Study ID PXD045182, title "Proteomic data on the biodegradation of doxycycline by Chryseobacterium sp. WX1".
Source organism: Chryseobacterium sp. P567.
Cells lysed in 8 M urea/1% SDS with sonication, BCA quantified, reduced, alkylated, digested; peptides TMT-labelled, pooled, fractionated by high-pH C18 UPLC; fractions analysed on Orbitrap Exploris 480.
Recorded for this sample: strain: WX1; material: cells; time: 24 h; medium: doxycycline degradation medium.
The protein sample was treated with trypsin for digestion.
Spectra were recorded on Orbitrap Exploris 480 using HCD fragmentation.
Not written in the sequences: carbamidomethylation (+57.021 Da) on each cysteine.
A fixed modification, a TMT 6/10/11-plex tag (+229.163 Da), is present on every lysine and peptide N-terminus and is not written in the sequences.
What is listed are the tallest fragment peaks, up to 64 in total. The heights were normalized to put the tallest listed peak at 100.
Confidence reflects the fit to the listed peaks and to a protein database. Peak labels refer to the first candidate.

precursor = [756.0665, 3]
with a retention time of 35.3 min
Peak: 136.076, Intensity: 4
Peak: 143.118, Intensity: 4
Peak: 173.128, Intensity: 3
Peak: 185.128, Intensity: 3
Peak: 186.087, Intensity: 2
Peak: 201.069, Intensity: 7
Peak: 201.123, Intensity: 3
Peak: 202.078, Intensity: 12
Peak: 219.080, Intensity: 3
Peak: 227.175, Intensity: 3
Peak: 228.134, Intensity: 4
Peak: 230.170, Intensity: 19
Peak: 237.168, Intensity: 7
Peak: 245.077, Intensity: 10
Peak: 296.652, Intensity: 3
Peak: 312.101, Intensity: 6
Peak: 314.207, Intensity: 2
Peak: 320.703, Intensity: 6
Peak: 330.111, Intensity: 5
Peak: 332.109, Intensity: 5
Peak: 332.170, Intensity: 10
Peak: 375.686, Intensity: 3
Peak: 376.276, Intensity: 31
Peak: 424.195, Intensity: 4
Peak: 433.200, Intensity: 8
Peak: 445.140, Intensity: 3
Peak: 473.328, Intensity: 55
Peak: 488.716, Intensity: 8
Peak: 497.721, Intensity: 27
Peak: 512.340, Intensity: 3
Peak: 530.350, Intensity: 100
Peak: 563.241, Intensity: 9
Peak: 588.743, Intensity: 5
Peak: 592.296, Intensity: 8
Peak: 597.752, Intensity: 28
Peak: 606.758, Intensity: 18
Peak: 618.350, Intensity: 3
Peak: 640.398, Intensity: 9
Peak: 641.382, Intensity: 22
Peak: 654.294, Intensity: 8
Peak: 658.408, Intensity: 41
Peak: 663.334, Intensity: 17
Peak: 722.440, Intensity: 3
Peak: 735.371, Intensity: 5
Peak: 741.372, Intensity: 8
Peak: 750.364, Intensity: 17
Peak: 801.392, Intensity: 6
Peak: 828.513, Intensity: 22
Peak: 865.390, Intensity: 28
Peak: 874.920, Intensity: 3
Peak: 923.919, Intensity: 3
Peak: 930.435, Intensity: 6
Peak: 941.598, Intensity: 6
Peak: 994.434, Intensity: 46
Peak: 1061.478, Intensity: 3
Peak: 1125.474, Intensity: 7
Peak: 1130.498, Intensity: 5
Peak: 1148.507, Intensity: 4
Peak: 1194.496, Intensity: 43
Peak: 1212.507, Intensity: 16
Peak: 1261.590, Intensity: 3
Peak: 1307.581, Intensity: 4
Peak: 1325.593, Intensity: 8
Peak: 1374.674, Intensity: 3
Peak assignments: y1 376.28, y2 473.33, y2++ 237.17, y3 530.35, y4 658.41, y6 828.51, y7 941.60, b3 592.30, b4 663.33, b5 750.36, b6 865.39, b7 994.43, b8 1125.47, b9 1212.51, b10 1325.59, y3-H2O 512.34, y4-H2O 640.40, y4-NH3 641.38, b6-CH4SO 801.39, b7-CH4SO 930.44, b8-CH4SO 1061.48, b9-CH4SO 1148.51, b9-H2O 1194.50, b10-CH4SO 1261.59, b10-H2O 1307.58, b11-CH4SO 1374.67, int SL-CO 173.13, int LA 185.13, int NA 186.09, int MS-H2O 201.07, int SL 201.12, int MS 219.08, int LL 227.18, int VQ 228.13, int DE 245.08, int SLL 314.21, int SDE 332.11, whole tag 230.17
Proposed peptide: M(ox)TNASDEMSLLAVQGPK (confidence 99%)
PTMs: oxidation on M1 | Theoretical neutral mass: 2265.1750 Da | Error: +1.2 ppm | Share of listed intensity explained: 74% | Measured neutral mass: 2265.178 Da